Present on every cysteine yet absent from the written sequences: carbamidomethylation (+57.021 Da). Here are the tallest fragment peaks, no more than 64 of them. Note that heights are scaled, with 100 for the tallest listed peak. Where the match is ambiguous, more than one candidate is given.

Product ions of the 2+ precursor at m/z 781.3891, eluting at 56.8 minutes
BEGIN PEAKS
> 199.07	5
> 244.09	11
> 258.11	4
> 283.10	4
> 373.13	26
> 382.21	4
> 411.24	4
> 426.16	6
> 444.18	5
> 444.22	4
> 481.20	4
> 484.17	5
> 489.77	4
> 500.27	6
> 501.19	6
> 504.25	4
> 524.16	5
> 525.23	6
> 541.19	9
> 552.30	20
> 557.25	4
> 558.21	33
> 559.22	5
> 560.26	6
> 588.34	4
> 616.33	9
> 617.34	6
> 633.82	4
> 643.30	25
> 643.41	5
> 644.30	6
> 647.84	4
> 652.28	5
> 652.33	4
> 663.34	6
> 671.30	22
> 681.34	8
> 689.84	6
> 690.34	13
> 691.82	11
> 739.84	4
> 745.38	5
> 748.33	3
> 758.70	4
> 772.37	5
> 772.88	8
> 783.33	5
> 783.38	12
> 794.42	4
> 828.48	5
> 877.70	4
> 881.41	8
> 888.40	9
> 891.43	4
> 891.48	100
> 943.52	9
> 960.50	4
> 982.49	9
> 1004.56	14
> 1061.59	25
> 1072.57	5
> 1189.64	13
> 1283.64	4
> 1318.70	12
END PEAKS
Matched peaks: 244.09 -> b2; 258.11 -> int(EQ); 373.13 -> b3; 484.17 -> b4-NH3; 501.19 -> b4; 541.19 -> b5-NH3; 552.30 -> y4; 558.21 -> b5; 616.33 -> int(PLEYL); 643.30 -> a6; 663.34 -> y5-H2O; 671.30 -> b6; 681.34 -> y5; 745.38 -> int(PLEYLE); 772.37 -> precursor-H2O^2; 772.88 -> precursor-NH3^2; 794.42 -> y6; 891.48 -> y7; 1004.56 -> y8; 1061.59 -> y9; 1189.64 -> y10; 1318.70 -> y11
Candidates:
1. NEEQGIPLEYLEK 0.99
Modified residues: none; Elemental formula: C69H108N16O25; Precursor mass error: -2.2 ppm; Bond coverage: 8 of 12; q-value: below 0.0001; Measured neutral mass: 1560.764 Da

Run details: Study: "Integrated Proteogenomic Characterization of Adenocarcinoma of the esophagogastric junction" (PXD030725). The origin of the sample is Homo sapiens. The sample: material: esophagogastric junction tissue. Digested with trypsin. Data acquired on autoflex.